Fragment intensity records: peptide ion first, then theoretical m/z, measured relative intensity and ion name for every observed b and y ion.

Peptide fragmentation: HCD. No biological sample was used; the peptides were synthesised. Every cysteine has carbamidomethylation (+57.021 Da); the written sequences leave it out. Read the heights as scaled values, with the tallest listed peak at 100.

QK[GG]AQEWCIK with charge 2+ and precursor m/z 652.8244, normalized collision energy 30
147.113 [30] "y(1)" / 260.197 [20] "y(2)" / 371.204 [9] "b(2)" / 420.228 [43] "y(3)" / 442.241 [9] "b(3)"
588.795 [7] "y(8)++" / 606.307 [48] "y(4)" / 735.349 [42] "y(5)" / 863.408 [37] "y(6)" / 934.445 [100] "y(7)"
1176.583 [4] "y(8)"

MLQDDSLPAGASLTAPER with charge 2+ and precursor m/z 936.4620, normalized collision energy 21
373.190 [5] "b(3)" / 401.214 [19] "y(3)" / 472.251 [5] "y(4)" / 573.299 [5] "y(5)" / 603.244 [5] "b(5)"
690.276 [8] "b(6)" / 773.415 [8] "y(7)" / 803.360 [22] "b(7)" / 814.400 [11] "y(16)++" / 844.452 [3] "y(8)"
901.474 [8] "y(9)" / 1069.564 [100] "y(11)" / 1099.509 [3] "b(11)" / 1182.648 [8] "y(12)" / 1269.680 [5] "y(13)"
1384.707 [3] "y(14)" / 1471.710 [5] "b(15)" / 1499.734 [8] "y(15)"

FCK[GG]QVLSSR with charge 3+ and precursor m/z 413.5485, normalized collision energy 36
175.119 [33] "y(1)" / 262.151 [13] "y(2)" / 308.106 [16] "b(2)" / 349.183 [100] "y(3)" / 462.267 [87] "y(4)"
550.244 [6] "b(3)" / 561.336 [31] "y(5)" / 678.303 [4] "b(4)" / 689.394 [11] "y(6)"

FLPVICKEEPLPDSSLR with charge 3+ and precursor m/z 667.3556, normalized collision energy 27
175.119 [2] "y(1)" / 261.160 [26] "b(2)" / 337.677 [52] "y(6)++" / 358.213 [2] "b(3)" / 442.745 [8] "y(8)++"
457.281 [2] "b(4)" / 462.267 [16] "y(4)" / 570.365 [1] "b(5)" / 577.294 [7] "y(5)" / 607.318 [2] "b(10)++"
635.836 [4] "y(11)++" / 674.347 [100] "y(6)" / 715.851 [15] "y(12)++" / 772.393 [36] "y(13)++" / 787.431 [3] "y(7)"
821.927 [11] "y(14)++" / 870.453 [96] "y(15)++" / 884.484 [21] "y(8)" / 1013.526 [5] "y(9)" / 1116.576 [4] "b(9)"
1142.569 [5] "y(10)" / 1270.664 [2] "y(11)" / 1326.713 [1] "b(11)" / 1430.694 [2] "y(12)"